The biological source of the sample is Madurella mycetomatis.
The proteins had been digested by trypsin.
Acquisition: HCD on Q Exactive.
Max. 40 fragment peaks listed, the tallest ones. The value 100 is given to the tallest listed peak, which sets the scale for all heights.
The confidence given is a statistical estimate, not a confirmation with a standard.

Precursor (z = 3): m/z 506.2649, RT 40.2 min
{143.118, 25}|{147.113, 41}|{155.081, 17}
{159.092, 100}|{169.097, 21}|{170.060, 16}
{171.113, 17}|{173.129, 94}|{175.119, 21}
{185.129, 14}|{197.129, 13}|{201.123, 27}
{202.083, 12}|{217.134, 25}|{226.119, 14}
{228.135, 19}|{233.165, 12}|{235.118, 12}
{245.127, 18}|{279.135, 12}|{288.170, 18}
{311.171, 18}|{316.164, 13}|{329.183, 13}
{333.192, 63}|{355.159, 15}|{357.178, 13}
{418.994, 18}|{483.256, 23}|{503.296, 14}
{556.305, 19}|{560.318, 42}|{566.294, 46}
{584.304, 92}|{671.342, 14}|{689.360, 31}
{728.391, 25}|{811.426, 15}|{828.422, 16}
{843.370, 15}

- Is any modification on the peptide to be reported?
  Negative.

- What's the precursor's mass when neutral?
  Using (m/z − 1.00728) × 3, the mass is 1515.773 Da.

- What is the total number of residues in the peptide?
  14 amino acid residues.

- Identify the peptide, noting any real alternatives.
  KGPAETPFEGGIWK, probability 0.99

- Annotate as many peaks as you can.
  internal GI-CO 143.118
y1 147.113
internal GP 155.081
imm(W) 159.092
b2-NH3 169.097
internal GI 171.113
internal PF-CO 217.134
internal GPA 226.119
internal GGI 228.135
internal PF 245.127
y2-NH3 316.164
y2 333.192
internal GPAE 355.159
internal EGGI 357.178
b5 483.256
y4 503.296
a6 556.305
y5 560.318
b6-H2O 566.294
b6 584.304
y6 689.360
b8 828.422

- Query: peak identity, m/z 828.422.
  At m/z 828.422: b8, corresponding to the first 8 residues (KGPAETPF), charge 1+.

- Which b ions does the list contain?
  b5, b6 and b8.

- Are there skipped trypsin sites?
  Missed cleavage count: 1; located after K1.

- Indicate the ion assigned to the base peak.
  Peak at m/z 159.092, assigned imm(W): the immonium ion of tryptophan.